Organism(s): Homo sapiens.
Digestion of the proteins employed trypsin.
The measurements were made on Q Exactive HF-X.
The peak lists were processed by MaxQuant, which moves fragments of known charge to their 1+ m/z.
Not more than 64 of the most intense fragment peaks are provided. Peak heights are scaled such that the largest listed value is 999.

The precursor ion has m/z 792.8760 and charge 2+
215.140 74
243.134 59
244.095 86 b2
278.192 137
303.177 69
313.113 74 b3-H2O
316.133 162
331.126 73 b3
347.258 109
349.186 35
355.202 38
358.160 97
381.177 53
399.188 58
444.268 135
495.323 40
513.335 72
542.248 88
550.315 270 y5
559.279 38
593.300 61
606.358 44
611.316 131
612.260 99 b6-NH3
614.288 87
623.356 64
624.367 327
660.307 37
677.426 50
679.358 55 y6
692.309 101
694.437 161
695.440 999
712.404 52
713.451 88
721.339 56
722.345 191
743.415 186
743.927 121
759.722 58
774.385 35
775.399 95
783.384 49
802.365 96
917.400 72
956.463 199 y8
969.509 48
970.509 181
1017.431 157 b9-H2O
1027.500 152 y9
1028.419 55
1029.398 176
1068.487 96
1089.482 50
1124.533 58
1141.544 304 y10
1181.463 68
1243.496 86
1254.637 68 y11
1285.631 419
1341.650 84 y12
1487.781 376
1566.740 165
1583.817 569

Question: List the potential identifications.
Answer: QDSINAYNEPNSTK[+4.0251]
Assignment confidence: 0.99

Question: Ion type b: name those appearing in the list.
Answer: b2 and b3.

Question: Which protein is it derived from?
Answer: SWI/SNF-related matrix-associated actin-dependent regulator of chromatin subfamily A member 5 (SMARCA5, O60264), residues 539 to 552.